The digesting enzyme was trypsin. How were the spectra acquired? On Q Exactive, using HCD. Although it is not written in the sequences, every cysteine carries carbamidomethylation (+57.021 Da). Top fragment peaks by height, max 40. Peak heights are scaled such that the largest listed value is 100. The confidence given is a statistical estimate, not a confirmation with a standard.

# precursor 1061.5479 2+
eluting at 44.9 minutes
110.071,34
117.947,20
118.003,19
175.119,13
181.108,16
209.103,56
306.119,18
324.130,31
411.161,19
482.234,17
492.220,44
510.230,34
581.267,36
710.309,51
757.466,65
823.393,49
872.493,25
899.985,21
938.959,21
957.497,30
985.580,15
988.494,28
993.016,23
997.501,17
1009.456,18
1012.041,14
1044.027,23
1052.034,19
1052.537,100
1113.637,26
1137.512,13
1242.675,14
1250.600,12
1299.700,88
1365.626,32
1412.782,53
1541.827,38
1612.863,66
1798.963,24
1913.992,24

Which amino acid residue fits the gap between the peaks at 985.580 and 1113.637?
For a gap of 128.057, the match is glutamine (Q), with residue mass 128.059.

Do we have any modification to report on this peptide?
Nope.

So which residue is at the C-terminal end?
Lysine, written K.

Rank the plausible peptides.
HADSVAELGEQIDNLQRVK
How sure: 99%

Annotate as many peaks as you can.
imm H (110.071), a2 (181.108), b2 (209.103), b3-H2O (306.119), b3 (324.130), b4 (411.161), a5 (482.234), b5-H2O (492.220), b5 (510.230), b6 (581.267), b7 (710.309), y6 (757.466), b8 (823.393), y7 (872.493), y16(2+) (899.985), b17(2+) (938.959), y17(2+) (957.497), y8 (985.580), b18(2+) (988.494), y18(2+) (993.016), b10 (1009.456), parent-H2O(2+) (1052.537), y9 (1113.637), b11 (1137.512), y10 (1242.675), b12 (1250.600), y11 (1299.700), b13 (1365.626), y12 (1412.782), y13 (1541.827), y14 (1612.863), y16 (1798.963), y17 (1913.992)

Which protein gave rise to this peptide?
Myosin-2 (MYH2, Q9UKX2), residues 1202 to 1220 (not unique: other genes encoding it, 4).

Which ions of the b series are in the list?
b2, b3, b4, b5, b6, b7, b8, b10, b11, b12, b13, b17 and b18.

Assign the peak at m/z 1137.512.
The identity of the m/z 1137.512 peak is b11: the first 11 residues (HADSVAELGEQ), charge 1+.

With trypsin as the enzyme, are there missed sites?
1, located after R17.